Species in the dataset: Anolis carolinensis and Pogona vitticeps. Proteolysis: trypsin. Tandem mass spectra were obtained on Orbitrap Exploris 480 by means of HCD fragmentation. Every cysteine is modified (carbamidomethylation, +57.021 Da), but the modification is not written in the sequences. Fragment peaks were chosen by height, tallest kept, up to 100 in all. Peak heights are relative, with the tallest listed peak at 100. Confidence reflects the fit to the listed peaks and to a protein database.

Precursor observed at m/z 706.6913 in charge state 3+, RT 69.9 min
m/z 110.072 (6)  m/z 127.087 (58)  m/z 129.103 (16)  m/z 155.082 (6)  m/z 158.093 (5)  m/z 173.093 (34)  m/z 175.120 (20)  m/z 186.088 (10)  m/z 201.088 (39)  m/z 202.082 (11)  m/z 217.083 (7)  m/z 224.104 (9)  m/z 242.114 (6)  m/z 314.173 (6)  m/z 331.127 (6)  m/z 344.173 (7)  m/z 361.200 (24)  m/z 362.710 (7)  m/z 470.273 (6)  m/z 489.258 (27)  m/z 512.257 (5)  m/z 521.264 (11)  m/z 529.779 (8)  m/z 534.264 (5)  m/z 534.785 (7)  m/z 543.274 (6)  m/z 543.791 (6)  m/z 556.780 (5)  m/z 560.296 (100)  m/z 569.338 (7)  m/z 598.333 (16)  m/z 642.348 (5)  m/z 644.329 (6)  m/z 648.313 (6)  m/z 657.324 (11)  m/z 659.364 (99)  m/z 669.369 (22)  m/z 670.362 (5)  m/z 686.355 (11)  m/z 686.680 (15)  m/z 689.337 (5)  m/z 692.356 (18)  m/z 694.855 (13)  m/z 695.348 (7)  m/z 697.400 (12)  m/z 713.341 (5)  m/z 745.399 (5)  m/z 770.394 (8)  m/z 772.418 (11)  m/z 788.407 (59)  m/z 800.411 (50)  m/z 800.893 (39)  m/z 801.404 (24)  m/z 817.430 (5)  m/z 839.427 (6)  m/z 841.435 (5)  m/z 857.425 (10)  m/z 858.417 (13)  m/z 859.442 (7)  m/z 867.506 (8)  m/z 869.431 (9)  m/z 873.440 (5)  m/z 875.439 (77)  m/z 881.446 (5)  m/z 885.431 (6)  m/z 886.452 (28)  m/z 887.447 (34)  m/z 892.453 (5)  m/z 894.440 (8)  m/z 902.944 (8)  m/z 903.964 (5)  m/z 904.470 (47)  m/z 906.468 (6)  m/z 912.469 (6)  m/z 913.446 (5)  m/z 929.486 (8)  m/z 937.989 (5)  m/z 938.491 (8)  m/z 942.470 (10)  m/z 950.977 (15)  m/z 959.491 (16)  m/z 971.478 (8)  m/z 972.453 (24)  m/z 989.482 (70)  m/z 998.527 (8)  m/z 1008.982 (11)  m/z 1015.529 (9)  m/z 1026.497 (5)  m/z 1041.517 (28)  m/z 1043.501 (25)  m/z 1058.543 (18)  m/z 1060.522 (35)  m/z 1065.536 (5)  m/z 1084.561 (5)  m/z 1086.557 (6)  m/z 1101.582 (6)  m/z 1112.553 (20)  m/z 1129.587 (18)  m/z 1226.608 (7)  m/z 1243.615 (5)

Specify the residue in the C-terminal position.
R (arginine).

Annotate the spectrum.
158.093: y1-NH3, 173.093: a2, 175.120: y1, 186.088: internal AN, 201.088: b2, 202.082: internal NS, 217.083: internal SE, 314.173: b3, 331.127: internal NSE, 344.173: y2-NH3, 361.200: y2, 489.258: y3, 521.264: b9-NH3^2+, 529.779: b9^2+, 543.274: y4-NH3, 556.780: b10-NH3^2+, 560.296: y4, 598.333: b5, 657.324: b12-NH3^2+, 659.364: y5, 669.369: b6, 770.394: y6-H2O, 772.418: a7, 788.407: y6, 800.411: b7, 857.425: y7-H2O, 858.417: y7-NH3, 859.442: a8, 869.431: b8-H2O, 875.439: y7, 887.447: b8, 894.440: y15-NH3^2+, 902.944: y15^2+, 950.977: y16-NH3^2+, 959.491: y16^2+, 971.478: y8-H2O, 972.453: y8-NH3, 989.482: y8, 1041.517: b9-NH3, 1043.501: y9-NH3, 1058.543: b9, 1060.522: y9, 1101.582: a10, 1112.553: b10-NH3, 1129.587: b10, 1226.608: b11-NH3, 1243.615: b11

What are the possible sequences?
AELQRAMSK(+43.01)ANSEVAQWR (confidence 0.90)

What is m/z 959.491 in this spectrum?
That peak, m/z 959.491, is y16^2+: the last 16 residues (LQRAMSKANSEVAQWR), charge 2+.